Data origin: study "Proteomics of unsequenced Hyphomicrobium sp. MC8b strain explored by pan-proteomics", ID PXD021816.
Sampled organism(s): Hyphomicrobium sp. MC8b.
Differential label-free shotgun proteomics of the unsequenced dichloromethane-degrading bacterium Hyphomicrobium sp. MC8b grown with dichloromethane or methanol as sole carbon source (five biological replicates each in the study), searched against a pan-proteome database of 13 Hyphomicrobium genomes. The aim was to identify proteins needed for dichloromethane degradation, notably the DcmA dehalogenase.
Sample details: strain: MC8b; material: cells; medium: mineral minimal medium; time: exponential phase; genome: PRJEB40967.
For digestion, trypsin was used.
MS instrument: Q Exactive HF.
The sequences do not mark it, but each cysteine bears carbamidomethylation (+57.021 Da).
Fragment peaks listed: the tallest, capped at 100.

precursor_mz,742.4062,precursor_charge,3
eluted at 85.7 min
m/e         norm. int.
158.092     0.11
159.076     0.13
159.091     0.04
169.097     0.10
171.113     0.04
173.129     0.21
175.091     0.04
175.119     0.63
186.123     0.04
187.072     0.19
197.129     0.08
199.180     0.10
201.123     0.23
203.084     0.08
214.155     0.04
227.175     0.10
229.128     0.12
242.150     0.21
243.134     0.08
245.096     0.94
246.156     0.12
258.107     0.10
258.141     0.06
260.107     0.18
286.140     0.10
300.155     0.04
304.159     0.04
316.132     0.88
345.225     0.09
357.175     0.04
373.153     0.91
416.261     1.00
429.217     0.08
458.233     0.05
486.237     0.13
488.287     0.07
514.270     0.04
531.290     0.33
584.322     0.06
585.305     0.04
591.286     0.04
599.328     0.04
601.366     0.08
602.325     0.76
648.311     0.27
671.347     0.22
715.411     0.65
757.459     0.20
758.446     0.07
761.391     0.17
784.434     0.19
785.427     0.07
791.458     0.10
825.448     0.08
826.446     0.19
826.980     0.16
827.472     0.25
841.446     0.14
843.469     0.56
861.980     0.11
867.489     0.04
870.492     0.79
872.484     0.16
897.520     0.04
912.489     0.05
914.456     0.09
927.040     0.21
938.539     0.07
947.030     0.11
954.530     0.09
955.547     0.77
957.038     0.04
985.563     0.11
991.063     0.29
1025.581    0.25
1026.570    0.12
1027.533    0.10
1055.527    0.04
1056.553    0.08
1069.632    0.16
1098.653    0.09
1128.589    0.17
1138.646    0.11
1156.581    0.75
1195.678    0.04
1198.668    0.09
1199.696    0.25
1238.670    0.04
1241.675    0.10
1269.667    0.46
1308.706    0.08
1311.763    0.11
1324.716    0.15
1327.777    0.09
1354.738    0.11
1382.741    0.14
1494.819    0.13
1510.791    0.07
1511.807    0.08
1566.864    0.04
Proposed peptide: [+42.0106]-AMAGISANRLELLQIADAVAR (99%)
Monoisotopic mass: 2224.1998 Da; Backbone bonds with an ion: 18 of 20
Identified fragments: 158.09: y1-NH3+, 159.08: internal SA, 171.11: internal GI, 173.13: internal IS-CO, 175.09: internal MA-CO, 175.12: y1+, 187.07: internal AD, 199.18: internal LL-CO, 201.12: internal IS, 203.08: internal MA, 214.16: internal LQ-CO, 227.18: internal LL, 229.13: y2-NH3+, 242.15: internal LQ, 243.13: internal LE, 245.10: b2+, 246.16: y2+, 258.11: internal ADA, 260.11: internal MAG, 286.14: internal DAV, 300.16: internal IAD, 316.13: b3+, 345.23: y3+, 357.18: internal ADAV, 373.15: b4+, 416.26: y4+, 429.22: internal SANR, 486.24: b5+, 514.27: b10++, 531.29: y5+, 584.32: y6-H2O+, 585.31: y6-NH3+, 602.33: y6+, 715.41: y7+, 791.46: y14++, 825.45: y8-H2O+, 826.45: y8-NH3+, 826.98: y15++, 843.47: y8+, 861.98: y16-NH3++, 870.49: y16++, 914.46: b9+, 927.04: y17++, 938.54: y9-H2O+, 947.03: y18-NH3++, 955.55: y18++, 991.06: y19++, 1027.53: b10+, 1069.63: y10+, 1128.59: a11+, 1156.58: b11+, 1198.67: y11+, 1241.68: a12+, 1269.67: b12+, 1311.76: y12+, 1382.74: b13+, 1510.79: b14+, 1511.81: b14+ isotope